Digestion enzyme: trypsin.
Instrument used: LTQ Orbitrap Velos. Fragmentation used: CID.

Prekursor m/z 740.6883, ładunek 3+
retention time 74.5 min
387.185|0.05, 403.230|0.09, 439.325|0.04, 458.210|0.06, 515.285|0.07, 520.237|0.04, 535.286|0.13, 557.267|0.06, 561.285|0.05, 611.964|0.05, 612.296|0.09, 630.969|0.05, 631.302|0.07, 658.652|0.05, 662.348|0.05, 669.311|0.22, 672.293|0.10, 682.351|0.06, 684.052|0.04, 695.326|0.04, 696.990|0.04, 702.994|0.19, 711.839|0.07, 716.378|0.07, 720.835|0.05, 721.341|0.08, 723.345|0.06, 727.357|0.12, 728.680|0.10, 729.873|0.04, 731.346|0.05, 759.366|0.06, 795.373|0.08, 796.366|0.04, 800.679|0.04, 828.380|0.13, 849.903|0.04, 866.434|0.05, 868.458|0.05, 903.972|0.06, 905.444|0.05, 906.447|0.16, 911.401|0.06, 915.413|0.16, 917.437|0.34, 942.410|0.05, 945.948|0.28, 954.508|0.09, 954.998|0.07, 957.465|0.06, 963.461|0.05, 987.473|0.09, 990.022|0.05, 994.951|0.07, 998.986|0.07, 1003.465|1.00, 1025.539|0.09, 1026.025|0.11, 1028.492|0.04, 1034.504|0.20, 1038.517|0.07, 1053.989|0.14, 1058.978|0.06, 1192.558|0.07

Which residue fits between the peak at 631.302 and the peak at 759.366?
The step is 128.064; glutamine (Q) has residue mass 128.059 and matches it.

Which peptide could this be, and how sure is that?
ITDGPFQGFTGAISGVDSEHGK (secure, 99%)

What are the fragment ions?
b4	387.185
y9(2+)	458.210
y5	557.267
y19(3+)	630.969
b6	631.302
y20(3+)	669.311
y6	672.293
y21(3+)	702.994
y15(2+)	731.346
b7	759.366
y16(2+)	795.373
y8	828.380
y9	915.413
y18(2+)	917.437
y19(2+)	945.948
b9	963.461
y20-NH3(2+)	994.951
y20(2+)	1003.465
y10	1028.492
y21(2+)	1053.989
b12	1192.558